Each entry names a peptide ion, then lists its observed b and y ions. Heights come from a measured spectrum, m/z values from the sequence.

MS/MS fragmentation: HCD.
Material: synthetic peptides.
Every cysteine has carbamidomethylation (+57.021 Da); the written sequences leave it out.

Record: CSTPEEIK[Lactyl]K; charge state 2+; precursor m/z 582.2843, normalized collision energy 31
(147.113,35) "y1"
(248.070,1) "b2"
(347.229,29) "y2"
(408.229,44) "y6 2+"
(458.753,7) "y7 2+"
(460.313,10) "y3"
(509.232,1) "b8 2+"
(575.213,1) "b5"
(589.356,12) "y4"
(718.398,19) "y5"
(815.451,100) "y6"
(916.499,27) "y7"
(1003.531,10) "y8"

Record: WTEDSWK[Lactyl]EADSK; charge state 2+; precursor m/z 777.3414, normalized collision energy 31
(147.113,83) "y1"
(234.145,91) "y2"
(288.134,37) "b2"
(349.172,78) "y3"
(420.209,54) "y4"
(511.743,6) "y8 2+"
(532.204,14) "b4"
(549.251,95) "y5"
(619.236,4) "b5"
(660.773,7) "b10 2+"
(684.302,3) "y11 2+"
(749.368,100) "y6"
(805.315,8) "b6"
(935.447,22) "y7"
(1022.479,59) "y8"
(1134.474,6) "b8"
(1137.506,37) "y9"
(1266.548,33) "y10"
(1367.596,24) "y11"

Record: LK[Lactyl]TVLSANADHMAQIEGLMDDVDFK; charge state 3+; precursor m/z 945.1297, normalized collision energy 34
(147.113,36) "y1"
(294.181,83) "y2"
(312.155,11) "y5 2+"
(314.207,100) "b2"
(409.208,37) "y3"
(415.255,56) "b3"
(435.189,2) "y7 2+"
(508.277,26) "y4"
(514.324,11) "b4"
(623.304,26) "y5"
(627.408,2) "b5"
(738.330,22) "y6"
(776.893,2) "b14 2+"
(869.371,29) "y7"
(874.903,7) "y15 2+"
(967.935,2) "y17 2+"
(982.455,10) "y8"
(1024.956,4) "y18 2+"
(1039.476,56) "y9"
(1060.475,3) "y19 2+"
(1103.991,14) "y20 2+"
(1160.533,15) "y21 2+"
(1168.519,31) "y10"
(1210.067,4) "y22 2+"
(1260.591,15) "y23 2+"
(1281.603,26) "y11"
(1353.683,8) "b12"
(1409.662,8) "y12"
(1480.699,23) "y13"
(1552.779,3) "b14"
(1611.739,11) "y14"
(1748.798,5) "y15"

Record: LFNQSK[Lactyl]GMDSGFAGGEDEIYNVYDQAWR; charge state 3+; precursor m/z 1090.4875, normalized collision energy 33
(175.119,38) "y1"
(261.160,6) "b2"
(361.198,27) "y2"
(375.203,5) "b3"
(432.235,15) "y3"
(503.261,7) "b4"
(560.294,45) "y4"
(675.321,31) "y5"
(790.409,10) "b6"
(838.384,85) "y6"
(937.453,30) "y7"
(978.471,7) "b8"
(1051.496,70) "y8"
(1093.498,5) "b9"
(1146.496,6) "y20 2+"
(1214.559,100) "y9"
(1327.643,20) "y10"
(1455.657,8) "b13"
(1456.686,14) "y11"
(1571.713,13) "y12"
(1814.798,6) "y15"

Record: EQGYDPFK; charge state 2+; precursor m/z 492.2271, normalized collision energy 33
(147.113,25) "y1"
(258.108,4) "b2"
(294.181,17) "y2"
(391.234,100) "y3"
(506.261,20) "y4"
(669.324,6) "y5"
(726.346,51) "y6"

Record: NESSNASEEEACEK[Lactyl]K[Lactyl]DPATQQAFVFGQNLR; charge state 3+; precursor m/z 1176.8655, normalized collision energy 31
(175.119,45) "y1"
(244.093,18) "b2"
(288.203,7) "y2"
(331.125,3) "b3"
(402.246,18) "y3"
(418.157,5) "b4"
(530.305,8) "y4"
(532.200,4) "b5"
(587.326,53) "y5"
(603.237,11) "b6"
(654.346,2) "y11 2+"
(690.269,2) "b7"
(734.394,100) "y6"
(740.389,2) "y13 2+"
(788.915,33) "y14 2+"
(819.312,3) "b8"
(833.463,51) "y7"
(846.429,2) "y15 2+"
(948.354,8) "b9"
(980.531,45) "y8"
(1046.545,4) "y17 2+"
(1051.568,37) "y9"
(1077.397,6) "b10"
(1111.066,2) "y18 2+"
(1148.434,5) "b11"
(1179.627,15) "y10"
(1275.033,1) "b22 2+"
(1307.686,6) "y11"
(1408.733,6) "y12"
(1479.770,2) "y13"
(1576.823,13) "y14"
(1643.252,2) "y28 2+"
(1691.850,6) "y15"